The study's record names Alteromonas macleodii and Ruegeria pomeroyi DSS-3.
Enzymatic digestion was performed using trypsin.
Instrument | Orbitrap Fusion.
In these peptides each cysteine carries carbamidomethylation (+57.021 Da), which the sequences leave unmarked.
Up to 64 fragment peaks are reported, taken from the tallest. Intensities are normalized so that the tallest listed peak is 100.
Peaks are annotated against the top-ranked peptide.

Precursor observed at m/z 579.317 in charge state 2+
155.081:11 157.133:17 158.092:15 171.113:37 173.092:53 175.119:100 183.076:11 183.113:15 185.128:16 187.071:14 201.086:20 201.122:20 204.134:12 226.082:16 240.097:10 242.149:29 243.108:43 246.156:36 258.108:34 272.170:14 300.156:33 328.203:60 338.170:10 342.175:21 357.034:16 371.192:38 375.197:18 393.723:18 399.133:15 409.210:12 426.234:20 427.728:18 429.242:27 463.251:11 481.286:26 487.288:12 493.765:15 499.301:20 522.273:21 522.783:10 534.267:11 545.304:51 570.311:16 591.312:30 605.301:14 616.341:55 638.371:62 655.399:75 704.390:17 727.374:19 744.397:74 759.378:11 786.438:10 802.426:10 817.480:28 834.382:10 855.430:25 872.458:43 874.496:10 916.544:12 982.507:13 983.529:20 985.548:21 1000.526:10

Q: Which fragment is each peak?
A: {"175.119": "y1 +R", "246.156": "y2 +A", "375.197": "y3 +E", "545.304": "y5 +GI", "616.341": "y6 +A", "744.397": "y7 +Q", "872.458": "y8 +Q", "985.548": "y9 +L", "173.092": "b2 +TA", "158.092": "y1-NH3", "727.374": "y7-NH3", "855.430": "y8-NH3", "427.728": "y8-H2O++", "155.081": "b2-H2O", "570.311": "precursor-H2O++", "242.149": "int(AGI)", "300.156": "int(GIE)", "371.192": "int(AGIE)"}

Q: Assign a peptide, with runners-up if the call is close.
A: TALQQAGIEAR
Conf.: 0.99
Likely co-fragmented peptide: NQVLLGATGTGK (2+), giving y2 204.134, b2 243.108, b3 342.175, y5 463.251, y7 591.312, y8 704.390, y9 817.480, y10 916.544